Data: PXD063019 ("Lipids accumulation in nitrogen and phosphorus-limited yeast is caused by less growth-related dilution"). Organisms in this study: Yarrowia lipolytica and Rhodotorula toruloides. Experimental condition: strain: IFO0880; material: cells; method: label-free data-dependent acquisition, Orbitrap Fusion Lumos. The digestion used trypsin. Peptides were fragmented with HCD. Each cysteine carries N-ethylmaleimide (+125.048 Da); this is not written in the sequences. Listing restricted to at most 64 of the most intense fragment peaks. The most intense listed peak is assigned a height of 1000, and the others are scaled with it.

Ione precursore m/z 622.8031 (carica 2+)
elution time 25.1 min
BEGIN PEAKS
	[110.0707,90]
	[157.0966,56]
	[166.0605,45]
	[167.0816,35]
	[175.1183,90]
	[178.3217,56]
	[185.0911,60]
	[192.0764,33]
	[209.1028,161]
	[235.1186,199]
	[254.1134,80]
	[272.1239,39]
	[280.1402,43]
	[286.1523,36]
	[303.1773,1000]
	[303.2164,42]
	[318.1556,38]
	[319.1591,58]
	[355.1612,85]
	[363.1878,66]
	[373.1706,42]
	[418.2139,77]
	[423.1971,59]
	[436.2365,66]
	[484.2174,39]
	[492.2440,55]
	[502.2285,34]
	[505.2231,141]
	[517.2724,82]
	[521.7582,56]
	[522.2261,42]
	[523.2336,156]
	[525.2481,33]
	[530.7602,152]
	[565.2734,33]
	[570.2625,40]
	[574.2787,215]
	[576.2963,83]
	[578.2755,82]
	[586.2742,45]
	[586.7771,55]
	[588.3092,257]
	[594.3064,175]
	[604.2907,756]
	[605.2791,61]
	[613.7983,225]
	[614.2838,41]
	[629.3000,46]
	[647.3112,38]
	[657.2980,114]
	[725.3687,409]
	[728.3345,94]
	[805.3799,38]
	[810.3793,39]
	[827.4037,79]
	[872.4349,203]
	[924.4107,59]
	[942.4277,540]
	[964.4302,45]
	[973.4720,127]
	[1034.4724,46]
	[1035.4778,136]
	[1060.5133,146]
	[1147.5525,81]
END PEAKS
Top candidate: PSSTFHAVDQR, probability 99%
Chemical formula: C53H81N17O18; Explained intensity: 62%; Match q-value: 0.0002
Annotated peaks:
  175.12 y1+
  303.18 y2+
  517.27 y4+
  588.31 y5+
  725.37 y6+
  363.19 y6++
  872.43 y7+
  1060.51 y9+
  530.76 y9++
  1147.55 y10+
  574.28 y10++
  185.09 b2+
  272.12 b3+
  373.17 b4+
  657.30 b6+
  728.33 b7+
  827.40 b8+
  942.43 b9+
  286.15 y2-NH3+
  521.76 y9-H2O++
  565.27 y10-H2O++
  167.08 b2-H2O+
  254.11 b3-H2O+
  355.16 b4-H2O+
  502.23 b5-H2O+
  924.41 b9-H2O+
  157.10 a2+
  629.30 a6+
  613.80 prec-H2O++
  614.28 prec-NH3++
  209.10 int HA
  423.20 int HAVD
  110.07 imm H